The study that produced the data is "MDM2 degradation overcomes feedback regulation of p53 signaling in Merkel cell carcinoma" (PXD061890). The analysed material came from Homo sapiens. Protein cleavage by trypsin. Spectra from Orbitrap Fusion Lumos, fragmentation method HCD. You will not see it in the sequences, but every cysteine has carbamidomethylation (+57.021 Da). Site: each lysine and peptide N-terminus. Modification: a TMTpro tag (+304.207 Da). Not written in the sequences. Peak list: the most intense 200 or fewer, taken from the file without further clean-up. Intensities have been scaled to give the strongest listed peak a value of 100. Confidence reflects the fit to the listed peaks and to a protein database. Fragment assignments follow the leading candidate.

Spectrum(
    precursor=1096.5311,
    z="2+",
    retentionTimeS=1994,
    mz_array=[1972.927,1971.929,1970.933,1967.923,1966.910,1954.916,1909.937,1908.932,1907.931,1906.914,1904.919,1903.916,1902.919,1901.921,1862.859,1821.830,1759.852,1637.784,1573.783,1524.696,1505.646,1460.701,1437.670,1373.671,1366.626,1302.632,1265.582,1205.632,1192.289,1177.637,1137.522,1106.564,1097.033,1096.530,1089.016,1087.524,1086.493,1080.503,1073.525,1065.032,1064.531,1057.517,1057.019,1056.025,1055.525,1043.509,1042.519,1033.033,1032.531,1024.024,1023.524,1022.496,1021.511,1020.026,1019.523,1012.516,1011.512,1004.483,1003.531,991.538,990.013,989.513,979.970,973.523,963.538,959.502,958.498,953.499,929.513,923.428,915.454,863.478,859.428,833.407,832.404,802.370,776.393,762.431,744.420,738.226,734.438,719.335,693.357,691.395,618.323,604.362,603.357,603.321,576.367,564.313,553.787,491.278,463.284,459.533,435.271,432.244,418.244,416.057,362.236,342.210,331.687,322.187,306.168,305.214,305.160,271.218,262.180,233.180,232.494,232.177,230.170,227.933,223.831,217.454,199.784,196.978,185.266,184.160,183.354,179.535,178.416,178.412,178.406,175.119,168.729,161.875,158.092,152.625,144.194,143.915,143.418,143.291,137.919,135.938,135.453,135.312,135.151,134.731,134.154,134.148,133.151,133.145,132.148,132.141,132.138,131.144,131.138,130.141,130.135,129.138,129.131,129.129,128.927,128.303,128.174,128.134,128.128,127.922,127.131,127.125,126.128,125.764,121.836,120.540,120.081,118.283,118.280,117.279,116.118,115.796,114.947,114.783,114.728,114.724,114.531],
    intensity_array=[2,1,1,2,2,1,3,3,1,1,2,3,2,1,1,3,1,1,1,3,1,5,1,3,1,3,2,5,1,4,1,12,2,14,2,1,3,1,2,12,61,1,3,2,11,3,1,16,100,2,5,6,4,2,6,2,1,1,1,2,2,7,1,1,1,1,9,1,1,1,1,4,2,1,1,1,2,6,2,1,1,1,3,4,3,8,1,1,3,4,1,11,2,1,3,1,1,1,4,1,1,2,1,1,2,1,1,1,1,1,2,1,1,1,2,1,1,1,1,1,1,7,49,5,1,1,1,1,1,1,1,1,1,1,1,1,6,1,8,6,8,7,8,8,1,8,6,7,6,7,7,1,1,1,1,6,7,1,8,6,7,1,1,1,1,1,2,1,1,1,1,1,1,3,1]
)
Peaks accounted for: 175.119: y1 +R | 322.187: y2 +F | 435.271: y3 +I | 564.313: y4 +E | 693.357: y5 +E | 1086.493: y8 +VM[+15.9949]M[+15.9949] | 362.236: b1 +G | 491.278: b2 +E | 604.362: b3 +I | 691.395: b4 +S | 762.431: b5 +A | 863.478: b6 +T | 991.538: b7 +Q | 1106.564: b8 +D | 1205.632: b9 +V | 158.092: y1-NH3 | 305.160: y2-NH3 | 418.244: y3-NH3 | 776.393: y6-CH4SO | 923.428: y7-CH4SO | 1022.496: y8-CH4SO | 1137.522: y9-CH4SO | 1265.582: y10-CH4SO | 1366.626: y11-CH4SO | 1437.670: y12-CH4SO | 1524.696: y13-CH4SO | 1637.784: y14-CH4SO | 744.420: b5-H2O | 973.523: b7-H2O | 463.284: a2 | 576.367: a3 | 734.438: a5 | 963.538: a7 | 1177.637: a9 | 1064.531: parent-CH4SO²⁺ | 1087.524: parent-H2O²⁺ | 1096.530: parent²⁺ | 120.081: imm(F) | 305.214: intact tag | 126.128: tag reporter | 127.125: tag reporter | 127.131: tag reporter | 128.128: tag reporter | 128.134: tag reporter | 129.129: tag reporter | 129.131: tag reporter | 129.138: tag reporter | 130.135: tag reporter | 130.141: tag reporter | 131.138: tag reporter | 131.144: tag reporter | 132.138: tag reporter | 132.141: tag reporter | 132.148: tag reporter | 133.145: tag reporter | 133.151: tag reporter | 134.148: tag reporter | 134.154: tag reporter | 135.151: tag reporter | 1065.032: parent-CH4SO²⁺+i | 1097.033: parent²⁺+i
Best candidate: GEISATQDVM[+15.9949]M[+15.9949]EEIFR (confident)
Formula: C86[13C]7H151N21[15N]2O33S2
Calculated mass: 2191.0462 Da
Precursor error: +0.7 ppm
Explained intensity: 49%
Taxon: Homo sapiens